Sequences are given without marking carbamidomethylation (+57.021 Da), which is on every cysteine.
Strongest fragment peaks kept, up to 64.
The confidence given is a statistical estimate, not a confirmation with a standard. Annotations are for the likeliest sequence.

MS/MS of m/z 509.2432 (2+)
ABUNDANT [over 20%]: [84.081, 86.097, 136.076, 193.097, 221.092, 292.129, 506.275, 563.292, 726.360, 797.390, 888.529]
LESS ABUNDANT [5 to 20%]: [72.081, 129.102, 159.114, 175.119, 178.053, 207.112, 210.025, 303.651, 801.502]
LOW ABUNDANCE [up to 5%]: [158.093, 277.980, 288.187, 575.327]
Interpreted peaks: 193.097 [a(2)+]; 563.292 [y(5)+]; 136.076 [imm. Y]; 221.092 [b(2)+]; 726.360 [y(6)+]; 797.390 [y(7)+]; 292.129 [b(3)+]; 506.275 [y(4)+]; 175.119 [y(1)+]; 158.093 [y(1)-NH3+]
Possible sequences:
1) GYAYGPSFR | confident, 99%
Monoisotopic mass: 1016.4716 Da
Mass error: +0.3 ppm
Matched intensity: 70%
Protein: 6-deoxyerythronolide-B synthase (RAM_03175, A0A9R0NRA2)

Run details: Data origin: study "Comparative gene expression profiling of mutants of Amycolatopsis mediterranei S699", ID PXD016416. This one is from Amycolatopsis mediterranei S699. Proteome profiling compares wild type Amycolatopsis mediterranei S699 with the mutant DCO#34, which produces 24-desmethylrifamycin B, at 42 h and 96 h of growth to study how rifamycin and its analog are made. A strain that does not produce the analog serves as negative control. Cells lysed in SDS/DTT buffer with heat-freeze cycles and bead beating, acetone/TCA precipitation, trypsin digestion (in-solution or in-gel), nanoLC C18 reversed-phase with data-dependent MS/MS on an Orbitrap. Sample details: material: cells. For digestion, trypsin was used. The experiment used Q Exactive as its mass spectrometer.